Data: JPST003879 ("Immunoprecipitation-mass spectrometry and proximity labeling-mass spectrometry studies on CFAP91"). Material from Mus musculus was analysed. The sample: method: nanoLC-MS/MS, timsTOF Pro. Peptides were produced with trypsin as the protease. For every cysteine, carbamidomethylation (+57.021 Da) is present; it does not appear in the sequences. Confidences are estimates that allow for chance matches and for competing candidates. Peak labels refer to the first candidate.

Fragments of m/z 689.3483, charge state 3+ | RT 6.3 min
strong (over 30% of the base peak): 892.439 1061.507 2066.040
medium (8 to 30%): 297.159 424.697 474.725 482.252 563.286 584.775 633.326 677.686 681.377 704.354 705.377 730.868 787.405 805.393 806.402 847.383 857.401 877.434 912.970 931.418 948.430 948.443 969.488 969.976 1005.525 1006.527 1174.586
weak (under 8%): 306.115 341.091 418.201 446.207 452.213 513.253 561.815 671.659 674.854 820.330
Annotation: b3-H2O = 297.159; b9 2+ = 474.725; y6 = 633.326; y13 2+ = 674.854; y7 = 704.354; y8-H2O = 787.405; y8 = 805.393; b8 = 847.383; y9 = 892.439; b9-NH3 = 931.418; b9 = 948.430; y10 = 1005.525; y10 isotope = 1006.527; b10 = 1061.507; b11 = 1174.586; parent = 2066.040
Match: KDATSSQETLLSTAADKDGK
ID confidence: good, 90%
Modifications: none
Chemical formula: C84H144N24O36
Theoretical neutral mass: 2065.0175 Da
Bonds covered: 8 of 19
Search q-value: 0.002
Source protein: Cylicin-2 (Cylc2, A0A571BEE2)
Protein positions: 296-315
Species: Mus musculus